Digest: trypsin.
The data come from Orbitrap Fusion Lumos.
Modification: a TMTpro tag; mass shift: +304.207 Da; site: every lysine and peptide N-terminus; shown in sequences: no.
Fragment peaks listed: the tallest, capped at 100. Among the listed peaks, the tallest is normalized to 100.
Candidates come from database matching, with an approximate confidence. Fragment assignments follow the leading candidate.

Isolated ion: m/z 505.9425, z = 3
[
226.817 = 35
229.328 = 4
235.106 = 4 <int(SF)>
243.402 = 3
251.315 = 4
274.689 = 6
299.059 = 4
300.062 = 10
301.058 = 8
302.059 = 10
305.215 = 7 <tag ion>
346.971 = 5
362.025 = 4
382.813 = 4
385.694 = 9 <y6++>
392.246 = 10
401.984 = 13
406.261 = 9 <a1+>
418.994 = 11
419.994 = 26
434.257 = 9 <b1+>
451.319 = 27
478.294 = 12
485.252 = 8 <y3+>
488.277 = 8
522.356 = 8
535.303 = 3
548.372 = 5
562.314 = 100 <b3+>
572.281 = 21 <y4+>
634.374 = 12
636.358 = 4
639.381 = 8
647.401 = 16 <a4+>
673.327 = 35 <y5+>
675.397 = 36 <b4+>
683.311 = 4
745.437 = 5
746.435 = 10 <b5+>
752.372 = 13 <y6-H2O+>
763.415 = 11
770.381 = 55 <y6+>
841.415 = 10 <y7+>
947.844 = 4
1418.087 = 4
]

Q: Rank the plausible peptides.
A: {"EAGIAPTSFYR": "very high"}

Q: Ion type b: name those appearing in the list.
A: b1, b3, b4 and b5.

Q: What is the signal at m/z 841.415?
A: The peak at m/z 841.415 is assigned to y7+, which represents the last 7 residues (APTSFYR), charge 1+.